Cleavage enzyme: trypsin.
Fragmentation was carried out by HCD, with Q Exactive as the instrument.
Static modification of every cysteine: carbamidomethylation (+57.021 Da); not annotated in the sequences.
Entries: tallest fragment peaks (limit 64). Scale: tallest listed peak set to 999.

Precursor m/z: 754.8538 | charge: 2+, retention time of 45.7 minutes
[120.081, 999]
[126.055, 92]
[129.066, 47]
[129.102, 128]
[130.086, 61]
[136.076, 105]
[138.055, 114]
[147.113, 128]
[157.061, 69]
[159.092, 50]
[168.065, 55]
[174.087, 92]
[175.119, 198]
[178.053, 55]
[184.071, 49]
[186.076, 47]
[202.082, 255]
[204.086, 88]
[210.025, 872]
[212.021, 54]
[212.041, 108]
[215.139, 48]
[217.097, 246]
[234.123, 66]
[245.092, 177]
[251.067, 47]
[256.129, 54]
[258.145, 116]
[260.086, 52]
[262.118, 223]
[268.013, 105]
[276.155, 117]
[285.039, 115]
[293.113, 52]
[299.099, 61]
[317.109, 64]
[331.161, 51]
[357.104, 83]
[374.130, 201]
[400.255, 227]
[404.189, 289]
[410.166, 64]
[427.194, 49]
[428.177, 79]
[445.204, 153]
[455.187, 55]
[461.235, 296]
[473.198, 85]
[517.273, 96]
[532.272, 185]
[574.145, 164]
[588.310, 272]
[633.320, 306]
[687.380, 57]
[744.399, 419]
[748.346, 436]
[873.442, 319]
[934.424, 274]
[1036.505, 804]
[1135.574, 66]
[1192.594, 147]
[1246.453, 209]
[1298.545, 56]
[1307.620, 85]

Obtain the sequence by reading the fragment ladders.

Precursor neutral mass is 1507.693 Da (m/z 754.8538, charge state 2+).

Reading from the C-terminal end, the y series starts at water plus a proton (19.018):
y1 175.119: +156.101 = R
y? 404.189: +229.070 = possibly D + N (order not shown)
y? 517.273: +113.084 = L/I
y? 588.310: +71.037 = A
y? 687.380: +99.070 = V
y? 744.399: +57.019 = G
y? 873.442: +129.043 = E
y? 1036.505: +163.063 = Y
y? 1135.574: +99.069 = V
y? 1192.594: +57.020 = G
y? 1307.620: +115.026 = D
Difference between MH+ and the last y ion: 201.08 = possibly N + S (order not shown)

b series (read from the N-terminus; start 1.007, a proton):
b2 202.082: +201.075 = possibly N + S (order not shown)
b3 317.109: +115.027 = D
b4 374.130: +57.021 = G
b5 473.198: +99.068 = V

From these steps alone: [201.075]DGVYEGVAL[229.070]R. L is written for L/I.

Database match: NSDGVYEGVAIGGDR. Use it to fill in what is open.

NS accounts for the 201.075 gap (calc. 201.075).
GGD accounts for the 229.070 gap (calc. 229.070).
Calculated mass 1507.690 Da; observed 1507.693 Da.

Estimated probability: 99%
Fragment matches: 136.076 (Y immonium); 174.087 (a2); 175.119 (y1); 184.071 (b2-H2O); 202.082 (b2); 260.086 (internal SDG); 299.099 (b3-H2O); 317.109 (b3); 357.104 (b4-NH3); 374.130 (b4); 404.189 (y4); 445.204 (a5); 455.187 (b5-H2O); 473.198 (b5); 517.273 (y5); 588.310 (y6); 687.380 (y7); 744.399 (y8); 873.442 (y9); 1036.505 (y10); 1135.574 (y11); 1192.594 (y12); 1307.620 (y13)